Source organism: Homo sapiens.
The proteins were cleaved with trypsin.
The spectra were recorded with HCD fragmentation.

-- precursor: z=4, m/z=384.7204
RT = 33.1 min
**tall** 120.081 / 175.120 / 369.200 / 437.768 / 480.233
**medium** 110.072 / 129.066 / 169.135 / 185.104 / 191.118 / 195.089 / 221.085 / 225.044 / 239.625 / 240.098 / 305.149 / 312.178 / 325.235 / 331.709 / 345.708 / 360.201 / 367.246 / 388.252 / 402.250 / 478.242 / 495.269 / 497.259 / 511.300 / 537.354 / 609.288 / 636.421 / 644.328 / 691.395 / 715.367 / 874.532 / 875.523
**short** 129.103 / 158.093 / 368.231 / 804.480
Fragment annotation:
imm F: 120.081
y(1): 175.120
y(3): 369.200
b(8)-H2O++: 437.768
y(4)-NH3: 480.233
b(7)-H2O++: 402.250
y(4): 497.259
b(2)-NH3: 240.098
b(4)-NH3: 495.269
y(5): 644.328
b(6)-H2O++: 345.708
y(6): 715.367
imm H: 110.072
y(2): 312.178
b(6)-NH3: 691.395
y(3)++: 185.104
b(8)-H2O: 874.532
int GH: 195.089
b(9)-H2O++: 511.300
b(7)-NH3: 804.480
y(1)-NH3: 158.093
First choice: QQVRPVIAFQGHR
ID confidence: 99%
PTMs: none; Monoisotopic mass: 1534.8481 Da; Share of listed intensity explained: 73%; Protein match: RNA polymerase II elongation factor ELL3 (ELL3, Q9HB65); Residues: 43-55; Precursor neutral mass: 1534.852 Da; Order not shown by the fragments: Q1-I7